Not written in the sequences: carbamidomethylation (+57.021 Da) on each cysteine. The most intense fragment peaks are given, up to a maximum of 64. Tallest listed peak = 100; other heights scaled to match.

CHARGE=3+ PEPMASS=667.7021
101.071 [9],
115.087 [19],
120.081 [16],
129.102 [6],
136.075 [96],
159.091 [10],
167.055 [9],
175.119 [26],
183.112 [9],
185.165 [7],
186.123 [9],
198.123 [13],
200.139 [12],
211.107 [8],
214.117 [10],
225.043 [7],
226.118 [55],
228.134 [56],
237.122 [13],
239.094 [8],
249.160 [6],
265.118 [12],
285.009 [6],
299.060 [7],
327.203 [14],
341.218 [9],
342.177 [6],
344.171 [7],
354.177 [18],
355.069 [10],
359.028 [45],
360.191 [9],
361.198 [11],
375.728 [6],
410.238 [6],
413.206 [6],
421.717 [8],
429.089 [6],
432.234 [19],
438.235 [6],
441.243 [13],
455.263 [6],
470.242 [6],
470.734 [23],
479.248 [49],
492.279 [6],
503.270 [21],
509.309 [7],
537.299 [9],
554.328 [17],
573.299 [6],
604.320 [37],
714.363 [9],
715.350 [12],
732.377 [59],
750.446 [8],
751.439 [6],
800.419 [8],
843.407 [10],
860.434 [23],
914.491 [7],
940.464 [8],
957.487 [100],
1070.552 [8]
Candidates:
  LNLNVITYLPQQTAAWR, 99%
Modifications: none; Formula: C92H145N25O25; Calculated monoisotopic mass: 2000.0843 Da; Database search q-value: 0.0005
What each peak is: imm. Q 101.071; imm. Y 136.075; imm. W 159.091; y1 175.119; internal NV-CO 186.123; internal PQ-CO 198.123; a2 200.139; b2-NH3 211.107; internal NV 214.117; internal PQ 226.118; b2 228.134; internal TY-CO 237.122; internal TY 265.118; internal LNV 327.203; b3 341.218; internal NLN 342.177; y2-NH3 344.171; internal PQQ 354.177; y2 361.198; y7-H2O 2+ 421.717; y3 432.234; b4-NH3 438.235; internal NLNV 441.243; b4 455.263; y8-H2O 2+ 470.242; y8-NH3 2+ 470.734; y8 2+ 479.248; y4 503.270; b5-NH3 537.299; b5 554.328; y5 604.320; y6-H2O 714.363; y6-NH3 715.350; y6 732.377; b7-H2O 750.446; b7-NH3 751.439; y7-NH3 843.407; y7 860.434; b8-NH3 914.491; y8-NH3 940.464; y8 957.487

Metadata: Digestion of the proteins employed trypsin. Recorded with HCD fragmentation (instrument: Q Exactive).